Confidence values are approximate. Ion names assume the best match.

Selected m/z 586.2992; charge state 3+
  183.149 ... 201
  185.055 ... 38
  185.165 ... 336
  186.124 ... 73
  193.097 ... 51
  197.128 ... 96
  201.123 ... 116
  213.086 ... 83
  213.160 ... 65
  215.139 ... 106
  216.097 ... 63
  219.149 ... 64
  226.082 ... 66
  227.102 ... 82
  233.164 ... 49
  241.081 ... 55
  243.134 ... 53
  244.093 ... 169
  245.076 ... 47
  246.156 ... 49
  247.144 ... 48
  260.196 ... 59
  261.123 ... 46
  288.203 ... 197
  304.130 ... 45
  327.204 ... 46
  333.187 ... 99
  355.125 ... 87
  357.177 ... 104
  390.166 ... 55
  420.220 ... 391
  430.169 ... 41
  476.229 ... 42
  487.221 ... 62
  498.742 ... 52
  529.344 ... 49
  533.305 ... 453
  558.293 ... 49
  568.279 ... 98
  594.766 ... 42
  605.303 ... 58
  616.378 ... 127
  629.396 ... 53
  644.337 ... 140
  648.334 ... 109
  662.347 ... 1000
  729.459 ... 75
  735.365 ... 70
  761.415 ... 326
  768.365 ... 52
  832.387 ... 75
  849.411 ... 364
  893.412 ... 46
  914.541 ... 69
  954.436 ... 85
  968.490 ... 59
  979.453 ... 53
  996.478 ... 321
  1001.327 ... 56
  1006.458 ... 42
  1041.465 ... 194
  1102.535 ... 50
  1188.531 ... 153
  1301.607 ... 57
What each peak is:
y_6: 662.347
y_5: 533.305
y_4: 420.220
b_8: 849.411
y_7: 761.415
b_9: 996.478
y_6-H2O: 644.337
internal-LS: 201.123
b_6: 648.334
internal-EL-CO: 215.139
internal-DLGA: 357.177
y_3: 333.187
b_8-NH3: 832.387
b_7: 735.365
internal-FV-CO: 219.149
internal-GAS: 216.097
b_3-NH3: 390.166
b_9-NH3: 979.453
internal-EL: 243.134
b_9++: 498.742
y_2: 246.156
internal-FV: 247.144
Shortlist:
1) KYDLGASNFVELSSAR: near certain
PTMs: none; Elemental formula: C77H121N21O26; Calculated mass: 1755.8792 Da; Precursor mass error: -1.9 ppm; Source protein: Outer membrane efflux protein, putative (CT1347, Q8KCR6); Species: Chlorobaculum tepidum; Neutral mass: 1755.876 Da
Probable second peptide in the scan: LVNELFSGEYHSSFK (3+, m/z 586.29): b_2 213.160, b_3 327.204, y_5 605.303, y_6 768.365, y_8 954.436, y_9 1041.465, y_10 1188.531, y_11 1301.607

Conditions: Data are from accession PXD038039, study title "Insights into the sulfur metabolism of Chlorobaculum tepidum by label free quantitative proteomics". Organism(s): Chlorobaculum tepidum TLS. Experimental condition: material: whole cell lysate; time: 20 hours post incubation. Digestion was done with trypsin. Fragmentation: HCD.